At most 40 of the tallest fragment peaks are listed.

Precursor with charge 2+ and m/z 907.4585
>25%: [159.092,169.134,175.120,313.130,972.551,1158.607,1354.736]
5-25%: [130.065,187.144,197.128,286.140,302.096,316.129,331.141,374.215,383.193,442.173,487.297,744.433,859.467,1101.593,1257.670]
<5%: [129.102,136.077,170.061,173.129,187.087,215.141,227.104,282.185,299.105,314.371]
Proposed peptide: GSWEPVGELDASVIAQR
Probability correct: 99%
Next best: none in contention
PTMs: none
Molecular formula: C79H124N22O27
Precursor mass error: +1.0 ppm
Bonds covered: 11 of 16
Precursor neutral mass: 1812.902 Da
Stretches of unproven order: G1-W3, A11-V13, A15-Q16
Fragment annotation: 1354.736 = y13, 159.092 = Imm-W, 1158.607 = y11, 313.130 = b3-H2O, 175.120 = y1, 169.134 = internal PV-CO, 972.551 = y9, 859.467 = y8, 744.433 = y7, 197.128 = internal PV, 374.215 = y3, 1101.593 = y10, 487.297 = y4, 286.140 = internal VGE, 383.193 = internal EPVG, 331.141 = b3, 316.129 = internal WE, 1257.670 = y12, 442.173 = b4-H2O, 227.104 = internal EP

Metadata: Sample source (organism): Microbacterium sp. Experimental condition: strain: HG3. Protease used: trypsin. What were the spectra measured on? Q Exactive HF.